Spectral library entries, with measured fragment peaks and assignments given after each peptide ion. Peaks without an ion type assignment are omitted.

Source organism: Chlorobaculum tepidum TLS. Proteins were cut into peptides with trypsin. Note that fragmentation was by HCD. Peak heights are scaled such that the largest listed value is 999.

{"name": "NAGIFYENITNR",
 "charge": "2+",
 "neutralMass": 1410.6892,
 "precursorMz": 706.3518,
 "mzs": [186.087,215.139,226.082,242.149,243.108,283.144,311.139,328.198,356.193,390.210,617.336,746.378,892.419,909.443,1056.510,1169.592,1226.615],
 "intensities": [638,25,72,26,481,66,42,70,78,98,116,187,41,432,999,93,219],
 "label": ["b2","internal-IT","b3-NH3","internal-AGI","b3","internal-FY-CO","internal-FY","a4","b4","y3","y5","y6","y7-NH3","y7","y8","y9","y10"]}
P(correct): 0.99